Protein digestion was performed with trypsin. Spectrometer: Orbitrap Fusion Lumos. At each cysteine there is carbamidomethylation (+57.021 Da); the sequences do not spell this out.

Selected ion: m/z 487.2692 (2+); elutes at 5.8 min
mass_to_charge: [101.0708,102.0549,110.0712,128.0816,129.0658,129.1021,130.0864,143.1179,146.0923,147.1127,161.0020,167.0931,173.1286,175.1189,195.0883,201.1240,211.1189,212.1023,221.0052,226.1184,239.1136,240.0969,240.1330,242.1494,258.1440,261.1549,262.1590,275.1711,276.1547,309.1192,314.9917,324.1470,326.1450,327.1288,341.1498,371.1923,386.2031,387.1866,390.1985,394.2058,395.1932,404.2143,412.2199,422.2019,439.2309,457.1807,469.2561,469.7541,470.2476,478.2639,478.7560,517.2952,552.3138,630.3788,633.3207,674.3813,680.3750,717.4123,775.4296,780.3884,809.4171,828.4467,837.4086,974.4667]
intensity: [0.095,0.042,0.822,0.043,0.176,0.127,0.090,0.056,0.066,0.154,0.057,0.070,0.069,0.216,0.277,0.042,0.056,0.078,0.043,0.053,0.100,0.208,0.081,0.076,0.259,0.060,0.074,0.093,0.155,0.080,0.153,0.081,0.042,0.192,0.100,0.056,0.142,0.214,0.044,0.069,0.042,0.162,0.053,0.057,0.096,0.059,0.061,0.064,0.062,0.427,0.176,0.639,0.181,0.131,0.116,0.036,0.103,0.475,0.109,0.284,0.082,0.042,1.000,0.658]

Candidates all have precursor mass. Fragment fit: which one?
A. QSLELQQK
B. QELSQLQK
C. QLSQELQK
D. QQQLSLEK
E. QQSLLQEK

E, i.e. QQSLLQEK.

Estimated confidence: 99%
Fragment ions: a1 = 101.0708; Imm-E = 102.0549; y1-H2O = 129.1021; y1-NH3 = 130.0864; y1 = 147.1127; internal SL-CO = 173.1286; internal SL = 201.1240; b2-H2O = 239.1136; b2-NH3 = 240.0969; internal LQ = 242.1494; y2-H2O = 258.1440; y2 = 276.1547; b3-H2O = 326.1450; b3-NH3 = 327.1288; internal LQE = 371.1923; y3-H2O = 386.2031; y3-NH3 = 387.1866; y3 = 404.2143; b4-H2O = 439.2309; parent-H2O++ = 478.2639; parent-NH3++ = 478.7560; y4 = 517.2952; b5-H2O = 552.3138; y5 = 630.3788; b6-H2O = 680.3750; y6 = 717.4123; b7-H2O = 809.4171; y7-NH3 = 828.4467